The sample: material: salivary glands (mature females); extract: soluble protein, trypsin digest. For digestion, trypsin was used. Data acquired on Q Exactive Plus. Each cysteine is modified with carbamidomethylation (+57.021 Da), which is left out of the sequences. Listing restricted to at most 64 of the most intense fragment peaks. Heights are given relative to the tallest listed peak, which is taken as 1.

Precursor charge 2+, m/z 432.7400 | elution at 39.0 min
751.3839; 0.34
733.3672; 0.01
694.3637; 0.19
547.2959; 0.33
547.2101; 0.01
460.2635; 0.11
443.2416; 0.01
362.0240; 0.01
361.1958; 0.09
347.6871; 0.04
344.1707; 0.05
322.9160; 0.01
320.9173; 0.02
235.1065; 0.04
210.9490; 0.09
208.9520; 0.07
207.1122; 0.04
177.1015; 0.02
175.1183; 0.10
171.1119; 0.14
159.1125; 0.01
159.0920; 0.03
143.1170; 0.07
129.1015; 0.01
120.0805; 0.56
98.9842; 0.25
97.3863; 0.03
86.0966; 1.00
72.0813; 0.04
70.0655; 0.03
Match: LGFSVWR
Conf.: 99%
Modified residues: none | Chemical formula: C42H61N11O9 | Bonds covered: 6 of 6 | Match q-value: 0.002 | Neutral mass: 863.465 Da | Stretches of unproven order: none
Annotation: 72.0813 [V immonium] | 86.0966 [L/I immonium] | 120.0805 [F immonium] | 143.1170 [a_2] | 159.0920 [W immonium] | 171.1119 [b_2] | 175.1183 [y_1] | 207.1122 [FS-CO internal] | 235.1065 [FS internal] | 344.1707 [y_2-NH3] | 347.6871 [y_5++] | 361.1958 [y_2] | 443.2416 [y_3-NH3] | 460.2635 [y_3] | 547.2959 [y_4] | 694.3637 [y_5] | 733.3672 [y_6-H2O] | 751.3839 [y_6]